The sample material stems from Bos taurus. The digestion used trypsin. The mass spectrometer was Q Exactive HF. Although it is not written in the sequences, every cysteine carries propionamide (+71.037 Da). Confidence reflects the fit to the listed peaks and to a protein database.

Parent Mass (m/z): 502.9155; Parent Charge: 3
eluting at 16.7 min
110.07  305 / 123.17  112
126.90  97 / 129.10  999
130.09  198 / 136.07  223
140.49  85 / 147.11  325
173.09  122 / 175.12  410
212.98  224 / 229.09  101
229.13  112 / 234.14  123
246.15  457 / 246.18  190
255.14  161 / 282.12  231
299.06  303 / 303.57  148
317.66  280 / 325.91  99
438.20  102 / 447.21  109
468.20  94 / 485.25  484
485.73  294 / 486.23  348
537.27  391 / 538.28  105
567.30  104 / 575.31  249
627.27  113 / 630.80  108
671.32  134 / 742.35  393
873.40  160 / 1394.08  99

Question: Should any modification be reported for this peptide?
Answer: None to report.

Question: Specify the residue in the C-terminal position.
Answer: K, lysine.

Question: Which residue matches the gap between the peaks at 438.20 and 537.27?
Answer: They sit 99.07 apart, and that matches valine (V) (residue mass 99.07).

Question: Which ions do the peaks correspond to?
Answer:
147.11,y1 +K
246.18,y2 +V
671.32,y5 +CNH
742.35,y6 +A
873.40,y7 +M
485.73,y8(2+) +P
282.12,b3 +SGH
438.20,b5 +VG
537.27,b6 +V
317.66,b7(2+) +P
129.10,y1-H2O
130.09,y1-NH3
110.07,imm H
486.23,y8(2+)+i

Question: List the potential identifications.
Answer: {"SGHVGVPMACNHVK": "firm"}

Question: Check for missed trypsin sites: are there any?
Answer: Zero missed sites.